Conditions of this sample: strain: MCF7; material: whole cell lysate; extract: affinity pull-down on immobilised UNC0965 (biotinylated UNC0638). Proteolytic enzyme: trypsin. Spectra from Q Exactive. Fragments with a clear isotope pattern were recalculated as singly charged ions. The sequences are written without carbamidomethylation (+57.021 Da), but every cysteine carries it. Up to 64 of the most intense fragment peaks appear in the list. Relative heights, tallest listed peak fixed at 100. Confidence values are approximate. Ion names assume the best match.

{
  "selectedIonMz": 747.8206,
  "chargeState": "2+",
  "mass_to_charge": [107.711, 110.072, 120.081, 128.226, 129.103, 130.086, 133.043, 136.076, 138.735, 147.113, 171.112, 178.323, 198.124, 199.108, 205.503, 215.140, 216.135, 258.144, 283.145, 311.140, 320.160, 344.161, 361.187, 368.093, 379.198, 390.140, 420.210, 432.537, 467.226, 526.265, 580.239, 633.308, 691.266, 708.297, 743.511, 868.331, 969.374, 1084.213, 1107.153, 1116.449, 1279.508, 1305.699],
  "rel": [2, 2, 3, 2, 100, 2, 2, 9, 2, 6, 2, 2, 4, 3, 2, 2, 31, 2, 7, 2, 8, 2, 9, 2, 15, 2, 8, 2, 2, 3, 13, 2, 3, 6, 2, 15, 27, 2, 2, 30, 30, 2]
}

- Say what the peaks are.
  y1 at 147.113, y4 at 420.210, y5 at 580.239, y6 at 708.297, y7 at 868.331, y8 at 969.374, y9 at 1116.449, y10 at 1279.508, b2 at 216.135, b3 at 379.198, b4 at 526.265, y1-H2O at 129.103, y1-NH3 at 130.086, y2-H2O at 258.144, y6-NH3 at 691.266, b2-H2O at 198.124, b2-NH3 at 199.108, b3-H2O at 361.187, internal YF-CO at 283.145, internal YF at 311.140, imm. F at 120.081, imm. C(cam) at 133.043, imm. Y at 136.076

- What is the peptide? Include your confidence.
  {"SKYFTCQCGSEK": "99%"}

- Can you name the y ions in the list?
  y1, y4, y5, y6, y7, y8, y9 and y10.

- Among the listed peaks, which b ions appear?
  b2, b3 and b4.

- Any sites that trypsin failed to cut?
  Missed cleavages: 1; C-terminal to K2.